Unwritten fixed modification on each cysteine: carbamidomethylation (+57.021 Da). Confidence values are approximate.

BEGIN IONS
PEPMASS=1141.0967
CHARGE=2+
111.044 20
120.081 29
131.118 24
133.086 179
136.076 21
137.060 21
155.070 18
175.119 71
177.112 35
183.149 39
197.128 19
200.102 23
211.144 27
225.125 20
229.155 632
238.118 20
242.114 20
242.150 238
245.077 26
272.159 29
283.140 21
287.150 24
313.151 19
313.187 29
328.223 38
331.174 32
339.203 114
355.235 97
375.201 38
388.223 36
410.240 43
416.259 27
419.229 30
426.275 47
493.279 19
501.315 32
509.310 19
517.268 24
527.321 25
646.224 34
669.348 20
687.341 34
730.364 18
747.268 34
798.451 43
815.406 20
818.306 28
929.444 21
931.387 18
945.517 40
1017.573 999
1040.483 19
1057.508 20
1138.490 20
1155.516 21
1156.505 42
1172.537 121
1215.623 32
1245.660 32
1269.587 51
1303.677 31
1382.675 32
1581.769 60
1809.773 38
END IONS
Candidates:
* LQIATCQNQDPLQATTGLVPL (almost certain)
Modifications: only the fixed ones; Error: +0.2 ppm; Cleavages seen: 13 of 20; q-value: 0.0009; Protein match: Superoxide dismutase (LOC118271586, A0A9R0D7K3); Protein positions: 151-171; Taxon: Spodoptera frugiperda; Specificity: one end was not made by the enzyme; Residues whose order the peaks leave open: L1-Q2, C6-Q7, Q13-A14, T15-L18, P20-L21
Fragment matches:
- 211.144: y2-H2O
- 225.125: b2-NH3
- 229.155: y2
- 242.150: b2
- 272.159: internal TGL
- 313.187: internal QIA
- 328.223: y3
- 339.203: internal PLQ
- 355.235: b3
- 410.240: internal PLQA
- 426.275: b4
- 509.310: b5-H2O
- 527.321: b5
- 815.406: b7
- 929.444: b8
- 1040.483: b9-NH3
- 1057.508: b9
- 1155.516: b10-NH3
- 1172.537: b10
- 1269.587: b11
- 1382.675: b12
- 1581.769: b14

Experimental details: Species listed for the study: Spodoptera frugiperda and Trichoplusia ni. The peptides result from digestion with trypsin. These are deconvoluted peaks, so an ion of higher charge, the precursor included, can appear at its 1+ m/z.